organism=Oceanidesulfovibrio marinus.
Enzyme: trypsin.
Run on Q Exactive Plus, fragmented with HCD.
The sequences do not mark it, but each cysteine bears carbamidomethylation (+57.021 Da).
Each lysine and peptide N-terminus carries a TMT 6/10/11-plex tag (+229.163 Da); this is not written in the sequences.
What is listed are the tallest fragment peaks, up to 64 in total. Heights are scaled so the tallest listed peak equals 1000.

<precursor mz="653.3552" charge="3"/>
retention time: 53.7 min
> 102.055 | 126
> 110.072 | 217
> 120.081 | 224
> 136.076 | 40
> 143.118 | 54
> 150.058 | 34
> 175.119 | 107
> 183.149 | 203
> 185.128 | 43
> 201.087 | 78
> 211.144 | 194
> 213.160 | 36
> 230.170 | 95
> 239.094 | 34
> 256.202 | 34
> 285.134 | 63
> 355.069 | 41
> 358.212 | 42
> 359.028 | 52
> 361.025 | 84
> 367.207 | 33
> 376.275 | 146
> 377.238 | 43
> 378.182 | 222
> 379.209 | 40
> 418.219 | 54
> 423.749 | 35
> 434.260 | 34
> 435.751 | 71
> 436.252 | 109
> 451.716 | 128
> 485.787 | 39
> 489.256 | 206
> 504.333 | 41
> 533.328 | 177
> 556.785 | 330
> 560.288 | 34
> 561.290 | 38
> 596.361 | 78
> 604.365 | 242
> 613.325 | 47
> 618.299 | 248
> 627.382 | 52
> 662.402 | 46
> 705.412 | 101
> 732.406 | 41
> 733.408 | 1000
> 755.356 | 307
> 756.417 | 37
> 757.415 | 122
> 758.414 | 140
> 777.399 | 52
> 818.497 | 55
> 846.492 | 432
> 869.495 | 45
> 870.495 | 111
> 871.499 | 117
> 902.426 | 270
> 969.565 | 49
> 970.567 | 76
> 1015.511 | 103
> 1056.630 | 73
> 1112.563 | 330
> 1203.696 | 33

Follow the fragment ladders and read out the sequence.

The precursor appears at m/z 653.3552 with charge 3+; its neutral mass is 1957.044 Da.

y ladder (C-terminus first), start = water + proton (19.018):
y1 175.119: +156.101 = R
y3 418.219: +243.100 = a gap that fits D + Q, or E + N, or G + W (order open)
y4 489.256: +71.037 = A
y5 618.299: +129.043 = E
y6 755.356: +137.057 = H
y7 902.426: +147.070 = F
y8 1015.511: +113.085 = L/I
y9 1112.563: +97.052 = P
Delta (MH+ - last y): 845.49 = residues not identified by this step

b-ion ladder, read starting at the N-terminus, from a single proton (1.007):
b1 377.238: +376.231 = F with the terminal +229.16
b2 434.260: +57.022 = G
b3 533.328: +99.068 = V
b4 604.365: +71.037 = A
b5 733.408: +129.043 = E
b6 846.492: +113.084 = L/I
b8 1056.630: +210.138 = a gap that fits L/I + P (order open)
b9 1203.696: +147.066 = F

These singly charged ions give only part of the sequence: FGVAELPLFHEA[243.100 Da]R. I and L are not distinguished.

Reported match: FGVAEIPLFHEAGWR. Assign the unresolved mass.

Gap 243.100 -> GW (243.101)
Calculated mass 1957.041 Da; observed 1957.044 Da.

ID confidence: confident
Fragment assignments: 733.408 (b5); 846.492 (b6); 556.785 (y9(2+)); 1112.563 (y9); 755.356 (y6); 902.426 (y7); 618.299 (y5); 604.365 (b4); 120.081 (F immonium); 378.182 (y6(2+)); 110.072 (H immonium); 489.256 (y4); 183.149 (int IP-CO); 211.144 (int IP); 533.328 (b3); 451.716 (y7(2+)); 102.055 (E immonium); 175.119 (y1); 1015.511 (y8); 705.412 (a5); 230.170 (intact tag); 201.087 (int AE); 1056.630 (b8); 285.134 (int FH); 818.497 (a6); 418.219 (y3); 613.325 (y10(2+)); 377.238 (b1); 358.212 (int PLF); 434.260 (b2); 1203.696 (b9)